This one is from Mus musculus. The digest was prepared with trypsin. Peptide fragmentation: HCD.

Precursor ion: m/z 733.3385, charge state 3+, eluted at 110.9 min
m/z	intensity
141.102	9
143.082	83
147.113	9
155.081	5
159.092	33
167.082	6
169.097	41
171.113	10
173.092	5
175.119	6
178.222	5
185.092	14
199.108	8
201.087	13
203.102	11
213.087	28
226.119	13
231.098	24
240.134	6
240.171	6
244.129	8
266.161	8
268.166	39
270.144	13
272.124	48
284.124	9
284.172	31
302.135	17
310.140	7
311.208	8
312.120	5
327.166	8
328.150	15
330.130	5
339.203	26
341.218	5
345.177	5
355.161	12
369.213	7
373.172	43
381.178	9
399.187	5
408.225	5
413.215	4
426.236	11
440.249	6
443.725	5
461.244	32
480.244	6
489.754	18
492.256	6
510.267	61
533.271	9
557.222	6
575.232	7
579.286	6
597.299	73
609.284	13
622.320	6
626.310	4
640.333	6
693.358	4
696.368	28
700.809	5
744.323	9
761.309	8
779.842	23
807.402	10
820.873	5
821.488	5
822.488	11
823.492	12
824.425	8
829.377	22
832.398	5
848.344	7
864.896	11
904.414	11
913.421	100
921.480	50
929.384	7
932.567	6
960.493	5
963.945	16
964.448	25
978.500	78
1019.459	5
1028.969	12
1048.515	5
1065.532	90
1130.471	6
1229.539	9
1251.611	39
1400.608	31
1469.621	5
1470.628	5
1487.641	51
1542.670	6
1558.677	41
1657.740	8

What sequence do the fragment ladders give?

For the precursor at m/z 733.3385 in charge state 3+, the neutral mass is 2196.994 Da.

y ladder, read from the C-terminal end, beginning with water plus a proton (19.018):
y1 147.113: +128.095 = K
y2 284.172: +137.059 = H
y3 413.215: +129.043 = E
y4 510.267: +97.052 = P
y5 597.299: +87.032 = S
y6 696.368: +99.069 = V
y7 824.425: +128.057 = Q
y8 921.480: +97.055 = P
y9 978.500: +57.020 = G
y10 1065.532: +87.032 = S
y11 1251.611: +186.079 = W
y12 1400.608: +148.997 = C(+45.99)
y13 1487.641: +87.033 = S
y14 1558.677: +71.036 = A
y15 1657.740: +99.063 = V
From the last y ion to the whole peptide (MH+): 540.26 = an unresolved gap

Stepping through the b ions from the N-terminus, beginning from a proton (1.007):
b2 143.082: +142.075 = maybe A + A
b3 272.124: +129.042 = E
b4 373.172: +101.048 = T
b ion 640.333: +267.161 = an unresolved gap

Given the precursor mass, the b ion at 373.172 and the y ion at 1657.740 break bonds that are 168.10 apart: a gap that fits A + P (order open)

Sequence with mass gaps: <142.075>ET<168.10>VASC(+45.99)WSGPQVSPEHK.

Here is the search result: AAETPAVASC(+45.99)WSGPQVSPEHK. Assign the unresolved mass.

142.075: AA, 142.074 by calculation
168.10: PA, 168.090 by calculation
The peptide's calculated mass is 2196.993 Da.

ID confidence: 99%
Peak annotations: 141.102: int(PA-CO); 143.082: b2; 147.113: y1; 155.081: int(GP); 159.092: immonium W; 167.082: int(SP-H2O); 169.097: int(PA); 171.113: int(AV); 173.092: int(AE-CO); 185.092: int(SP); 199.108: int(TP); 201.087: int(AE); 203.102: int(ET-CO); 213.087: int(ET-H2O); 226.119: int(PQ); 231.098: int(ET); 244.129: a3; 266.161: y2-H2O; 268.166: int(PAV); 270.144: int(TPA); 272.124: b3; 284.124: int(AET-H2O); 284.172: y2; 302.135: int(AET); 310.140: int(ETP-H2O); 328.150: int(ETP); 339.203: int(PAVA); 345.177: a4; 355.161: b4-H2O; 369.213: int(TPAV); 373.172: b4; 399.187: int(AETP); 413.215: y3; 426.236: int(PAVAS); 461.244: y8²⁺; 489.754: y9²⁺; 492.256: y4-H2O; 510.267: y4; 533.271: y10²⁺; 575.232: int(PAVASC(+45.99)); 579.286: y5-H2O; 597.299: y5; 622.320: b7-H2O; 626.310: y11²⁺; 640.333: b7; 693.358: b8-H2O; 696.368: y6; 700.809: y12²⁺; 744.323: y13²⁺; 779.842: y14²⁺; 807.402: y7-NH3; 824.425: y7; 829.377: y15²⁺; 864.896: y16²⁺; 904.414: y17-H2O²⁺; 913.421: y17²⁺; 921.480: y8; 929.384: b10-H2O; 960.493: y9-H2O; 963.945: y18²⁺; 964.448: y18²⁺ iso1; 978.500: y9; 1019.459: y19-H2O²⁺; 1048.515: y10-NH3; 1065.532: y10; 1251.611: y11; 1400.608: y12; 1469.621: y13-H2O; 1470.628: y13-H2O iso1; 1487.641: y13; 1558.677: y14; 1657.740: y15